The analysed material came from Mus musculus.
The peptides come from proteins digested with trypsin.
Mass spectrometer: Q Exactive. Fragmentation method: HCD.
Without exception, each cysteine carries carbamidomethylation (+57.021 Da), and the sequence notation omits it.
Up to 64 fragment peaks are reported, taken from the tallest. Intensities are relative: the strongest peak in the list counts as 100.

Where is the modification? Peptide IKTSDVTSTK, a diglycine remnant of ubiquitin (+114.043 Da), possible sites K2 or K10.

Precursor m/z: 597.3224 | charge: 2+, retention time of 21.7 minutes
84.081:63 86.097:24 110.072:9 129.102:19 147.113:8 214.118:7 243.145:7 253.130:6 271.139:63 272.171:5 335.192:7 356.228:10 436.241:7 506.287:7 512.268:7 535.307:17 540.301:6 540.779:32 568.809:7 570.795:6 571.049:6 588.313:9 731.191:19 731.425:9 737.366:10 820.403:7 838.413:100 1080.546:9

The peptide is IK(+114.04)TSDVTSTK; the site is K2. Ion(s) b(2) at 356.228, y(5) at 535.307 and y(8) at 838.413: match for K2, no match for K10.

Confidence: 99%
Fragment annotation: y(8) = 838.413 | imm(K-NH3) = 84.081 | y(9)^2+ = 540.779 | imm(L/I) = 86.097 | y(1)-H2O = 129.102 | y(5) = 535.307 | b(2) = 356.228 | y(7) = 737.366 | y(9) = 1080.546 | precursor-H2O^2+ = 588.313 | y(1) = 147.113 | y(3) = 335.192 | y(4) = 436.241 | y(8)-H2O = 820.403